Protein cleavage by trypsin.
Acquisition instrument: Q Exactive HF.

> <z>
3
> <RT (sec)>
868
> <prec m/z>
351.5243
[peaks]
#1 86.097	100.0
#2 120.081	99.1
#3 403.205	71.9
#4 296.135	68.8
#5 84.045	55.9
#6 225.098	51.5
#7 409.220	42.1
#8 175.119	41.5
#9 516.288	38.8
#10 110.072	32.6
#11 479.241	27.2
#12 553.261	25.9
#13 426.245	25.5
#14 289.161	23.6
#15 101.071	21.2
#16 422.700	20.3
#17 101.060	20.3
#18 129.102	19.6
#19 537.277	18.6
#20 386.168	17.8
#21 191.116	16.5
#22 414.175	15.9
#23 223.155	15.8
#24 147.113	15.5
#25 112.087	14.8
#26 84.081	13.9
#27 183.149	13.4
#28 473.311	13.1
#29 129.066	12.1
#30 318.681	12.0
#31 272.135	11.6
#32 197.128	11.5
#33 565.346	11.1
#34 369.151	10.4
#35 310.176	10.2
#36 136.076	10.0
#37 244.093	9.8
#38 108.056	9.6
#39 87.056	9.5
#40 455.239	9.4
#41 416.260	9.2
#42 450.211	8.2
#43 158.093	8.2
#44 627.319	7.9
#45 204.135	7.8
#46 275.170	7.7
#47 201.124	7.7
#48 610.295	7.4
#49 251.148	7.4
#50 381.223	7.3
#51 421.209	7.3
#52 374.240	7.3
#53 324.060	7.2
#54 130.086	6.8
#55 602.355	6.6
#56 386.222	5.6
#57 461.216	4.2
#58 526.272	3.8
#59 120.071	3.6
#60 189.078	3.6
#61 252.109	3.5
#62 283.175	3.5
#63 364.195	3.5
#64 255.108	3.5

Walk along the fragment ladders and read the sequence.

In neutral form, the 3+ precursor at m/z 351.5243 has a mass of 1051.551 Da.

With water plus a proton (19.018) as the starting point, the y ladder from the C-terminus reads:
y1 175.119: +156.101 = R
y2 289.161: +114.042 = N
y3 403.205: +114.044 = N
y4 516.288: +113.083 = L/I
From the last y ion to the whole peptide (MH+): 536.27 = an unresolved gap

b ions: N-terminus first, starting mass one proton (1.007):
b2 225.098: +224.091 = possibly H + S
b3 296.135: +71.037 = A
b4 409.220: +113.085 = L/I
b5 537.277: +128.057 = Q

The steps fix [224.091 Da]ALQLNNR, where a mass stands for residues that they leave open. Mass does not tell L from I, so L stands for either.

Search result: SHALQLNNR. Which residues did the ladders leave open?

224.091: SH, 224.091 by calculation
Total: 1051.552 Da calculated, 1051.551 Da from the precursor.

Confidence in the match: 0.99
Peak identities:
mz,ion
84.045,Q-NH3 immonium
86.097,L/I immonium
87.056,N immonium
101.071,Q immonium
110.072,H immonium
112.087,R-NH3 immonium
158.093,y_1-NH3
175.119,y_1
225.098,b_2
272.135,y_2-NH3
289.161,y_2
296.135,b_3
381.223,a_4
403.205,y_3
409.220,b_4
516.288,y_4
537.277,b_5
627.319,y_5-NH3